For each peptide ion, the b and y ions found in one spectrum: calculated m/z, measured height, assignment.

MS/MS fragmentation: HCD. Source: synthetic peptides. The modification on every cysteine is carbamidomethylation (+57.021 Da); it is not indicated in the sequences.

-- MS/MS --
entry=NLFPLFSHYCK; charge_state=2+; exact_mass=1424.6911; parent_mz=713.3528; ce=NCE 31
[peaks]
[147.1128,4] (y1)
[228.1343,45] (b2)
[307.1435,5] (y2)
[375.2027,41] (b3)
[470.2068,7] (y3)
[526.2551,28] (y8^2+)
[599.7893,15] (y9^2+)
[607.2657,10] (y4)
[694.2977,15] (y5)
[841.3661,19] (y6)
[954.4502,10] (y7)
[1051.5029,100] (y8)
[1198.5714,18] (y9)

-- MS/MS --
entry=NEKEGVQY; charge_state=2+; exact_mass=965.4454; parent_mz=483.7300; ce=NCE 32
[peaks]
[182.0812,100] (y1)
[244.0928,13] (b2)
[310.1397,12] (y2)
[372.1878,5] (b3)
[466.2296,4] (y4)
[501.2303,8] (b4)
[558.2518,14] (b5)
[657.3203,31] (b6)
[723.3672,23] (y6)
[785.3788,8] (b7)
[852.4098,6] (y7)

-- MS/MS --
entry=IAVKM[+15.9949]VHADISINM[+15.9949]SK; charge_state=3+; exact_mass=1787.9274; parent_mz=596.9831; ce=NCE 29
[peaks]
[147.1128,19] (y1)
[185.1284,100] (b2)
[234.1448,22] (y2)
[284.1969,9] (b3)
[381.1802,10] (y3)
[398.2309,62] (b7^2+)
[404.7153,2] (y7^2+)
[433.7495,19] (b8^2+)
[491.2629,81] (b9^2+)
[495.2232,27] (y4)
[497.7473,2] (y9^2+)
[547.8050,19] (b10^2+)
[566.2768,18] (y10^2+)
[591.3210,51] (b11^2+)
[608.3073,21] (y5)
[615.8110,7] (y11^2+)
[647.8630,5] (b12^2+)
[689.3287,29] (y12^2+)
[695.3392,71] (y6)
[704.8845,17] (b13^2+)
[753.3762,77] (y13^2+)
[778.4022,7] (b14^2+)
[802.9104,90] (y14^2+)
[808.4233,33] (y7)
[821.9182,3] (b15^2+)
[838.4290,59] (y15^2+)
[923.4503,43] (y8)
[981.5186,5] (b9)
[994.4874,39] (y9)
[1131.5463,12] (y10)
[1230.6147,4] (y11)
[1377.6501,2] (y12)

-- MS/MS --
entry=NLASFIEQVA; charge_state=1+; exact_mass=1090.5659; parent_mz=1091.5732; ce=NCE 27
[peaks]
[228.1343,60] (b2)
[299.1714,64] (b3)
[533.2719,60] (b5)
[646.3559,94] (b6)
[775.3985,91] (b7)
[903.4570,100] (b8)
[1002.5255,70] (b9)

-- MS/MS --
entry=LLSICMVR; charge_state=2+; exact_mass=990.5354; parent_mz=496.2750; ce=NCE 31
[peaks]
[175.1190,7] (y1)
[227.1754,17] (b2)
[274.1874,2] (y2)
[283.1329,1] (y4^2+)
[314.2074,4] (b3)
[339.6749,1] (y5^2+)
[405.2278,4] (y3)
[439.7330,1] (y7^2+)
[565.2585,24] (y4)
[678.3426,13] (y5)
[765.3746,100] (y6)
[878.4587,12] (y7)

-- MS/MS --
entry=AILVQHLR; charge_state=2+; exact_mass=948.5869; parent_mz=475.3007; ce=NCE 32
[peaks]
[175.1190,19] (y1)
[185.1284,56] (b2)
[277.1639,4] (y4^2+)
[288.2030,10] (y2)
[298.2125,27] (b3)
[326.6981,15] (y5^2+)
[383.2401,35] (y6^2+)
[397.2809,2] (b4)
[425.2619,27] (y3)
[439.7822,6] (y7^2+)
[553.3205,73] (y4)
[652.3889,74] (y5)
[662.3984,2] (b6)
[765.4730,100] (y6)
[878.5571,2] (y7)

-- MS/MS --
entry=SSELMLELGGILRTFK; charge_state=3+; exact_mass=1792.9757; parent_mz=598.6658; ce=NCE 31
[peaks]
[147.1128,54] (y1)
[175.0713,65] (b2)
[276.1686,3] (y4^2+)
[294.1812,13] (y2)
[304.1139,67] (b3)
[389.2527,2] (y6^2+)
[395.2289,8] (y3)
[417.1980,26] (b4)
[417.7634,5] (y7^2+)
[446.2742,19] (y8^2+)
[502.8162,44] (y9^2+)
[548.2385,5] (b5)
[551.3300,14] (y4)
[567.3375,53] (y10^2+)
[623.8795,92] (y11^2+)
[664.4141,23] (y5)
[689.3998,100] (y12^2+)
[745.9418,58] (y13^2+)
[777.4981,7] (y6)
[810.4631,37] (y14^2+)
[834.5196,21] (y7)
[853.9791,7] (y15^2+)
[891.5411,82] (y8)
[1004.6251,40] (y9)
[1133.6677,25] (y10)
[1246.7518,10] (y11)
[1377.7922,2] (y12)

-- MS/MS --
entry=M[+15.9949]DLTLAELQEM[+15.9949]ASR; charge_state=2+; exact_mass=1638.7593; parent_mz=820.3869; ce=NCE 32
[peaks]
[175.1190,13] (y1)
[262.1510,11] (y2)
[263.0696,100] (b2)
[333.1881,11] (y3)
[376.1537,85] (b3)
[477.2014,44] (b4)
[480.2235,13] (y4)
[590.2854,7] (b5)
[609.2661,18] (y5)
[661.3225,7] (b6)
[737.3246,29] (y6)
[850.4088,38] (y7)
[979.4513,60] (y8)
[1050.4884,95] (y9)
[1163.5725,47] (y10)
[1264.6201,51] (y11)
[1377.7042,8] (y12)
[1492.7312,5] (y13)

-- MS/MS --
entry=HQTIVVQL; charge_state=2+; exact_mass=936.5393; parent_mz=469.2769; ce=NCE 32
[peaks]
[132.1019,36] (y1)
[260.1605,12] (y2)
[266.1248,5] (b2)
[290.1661,7] (b5^2+)
[339.7003,1] (b6^2+)
[359.2289,2] (y3)
[367.1725,59] (b3)
[480.2565,85] (b4)
[579.3250,100] (b5)
[678.3933,36] (b6)
[806.4519,7] (b7)

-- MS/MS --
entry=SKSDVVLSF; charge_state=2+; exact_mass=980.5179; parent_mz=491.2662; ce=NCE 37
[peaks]
[166.0863,100] (y1)
[216.1343,14] (b2)
[253.1183,67] (y2)
[303.1663,4] (b3)
[366.2024,1] (y3)
[418.1932,16] (b4)
[517.2617,28] (b5)
[616.3301,24] (b6)
[729.4141,5] (b7)

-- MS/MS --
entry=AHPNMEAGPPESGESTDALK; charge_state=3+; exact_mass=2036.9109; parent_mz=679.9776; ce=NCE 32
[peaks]
[147.1128,9] (y1)
[209.1033,20] (b2)
[260.1969,5] (y2)
[331.2340,7] (y3)
[340.6447,5] (b6^2+)
[376.1632,8] (b7^2+)
[404.6740,6] (b8^2+)
[420.1990,5] (b4)
[446.2609,4] (y4)
[453.2003,9] (b9^2+)
[501.7267,2] (b10^2+)
[547.3086,2] (y5)
[551.2395,10] (b5)
[567.2697,16] (y11^2+)
[615.7961,60] (y12^2+)
[634.3406,16] (y6)
[644.3068,1] (y13^2+)
[679.8253,26] (y14^2+)
[751.3192,13] (b7)
[763.3832,7] (y7)
[808.3406,100] (b8)
[820.4047,27] (y8)
[905.3934,6] (b9)
[907.4367,39] (y9)
[1036.4794,20] (y10)
[1133.5321,74] (y11)
[1230.5848,5] (y12)
[1287.6063,4] (y13)

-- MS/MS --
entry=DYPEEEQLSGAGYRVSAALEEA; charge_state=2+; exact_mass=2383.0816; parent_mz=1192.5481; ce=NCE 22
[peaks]
[219.0975,3] (y2)
[348.1401,10] (y3)
[461.2242,9] (y4)
[505.1929,2] (b4)
[532.2613,7] (y5)
[603.2985,6] (y6)
[634.2355,3] (b5)
[690.3304,7] (y7)
[763.2781,6] (b6)
[789.3989,4] (y8)
[891.3367,7] (b7)
[926.9210,3] (b17^2+)
[945.5000,8] (y9)
[962.4396,17] (b18^2+)
[1004.4207,15] (b8)
[1018.9816,20] (b19^2+)
[1053.5029,100] (y20^2+)
[1083.5029,27] (b20^2+)
[1091.4528,12] (b9)
[1108.5634,4] (y10)
[1135.0345,5] (y21^2+)
[1148.0242,33] (b21^2+)
[1165.5848,17] (y11)
[1219.5114,10] (b11)
[1236.6219,4] (y12)
[1293.6433,12] (y13)
[1380.6754,11] (y14)

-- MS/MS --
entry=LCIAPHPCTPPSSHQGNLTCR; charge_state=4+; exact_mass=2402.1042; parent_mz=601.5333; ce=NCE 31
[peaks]
[175.1190,13] (y1)
[274.1220,71] (b2)
[387.2061,6] (b3)
[436.1973,5] (y3)
[451.8824,3] (y12^3+)
[493.2353,20] (y8^2+)
[519.2430,5] (b14^3+)
[536.7513,5] (y9^2+)
[571.2595,31] (y15^3+)
[616.9458,26] (y16^3+)
[628.7936,12] (y11^2+)
[649.2967,63] (y17^3+)
[663.3243,13] (y5)
[672.9758,43] (y18^3+)
[677.3201,64] (y12^2+)
[692.3549,5] (b6)
[710.6704,81] (y19^3+)
[720.3458,55] (y6)
[727.8439,17] (y13^2+)
[764.0140,65] (y20^3+)
[789.4076,4] (b7)
[848.4043,54] (y7)
[856.3856,100] (y15^2+)
[973.4414,12] (y17^2+)
[985.4632,4] (y8)
[1256.5801,6] (y11)
[1353.6328,7] (y12)

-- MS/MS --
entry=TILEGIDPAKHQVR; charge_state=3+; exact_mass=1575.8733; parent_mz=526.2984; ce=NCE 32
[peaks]
[175.1190,5] (y1)
[215.1390,45] (b2)
[270.1561,1] (y4^2+)
[274.1874,1] (y2)
[328.2231,4] (b3)
[334.2036,1] (y5^2+)
[402.2459,4] (y3)
[418.2485,42] (y7^2+)
[475.7620,11] (y8^2+)
[532.3040,3] (y9^2+)
[539.3049,15] (y4)
[560.8147,43] (y10^2+)
[625.3360,38] (y11^2+)
[667.3998,4] (y5)
[681.8781,100] (y12^2+)
[738.4370,4] (y6)
[835.4897,30] (y7)
[950.5167,9] (y8)
[1120.6222,3] (y10)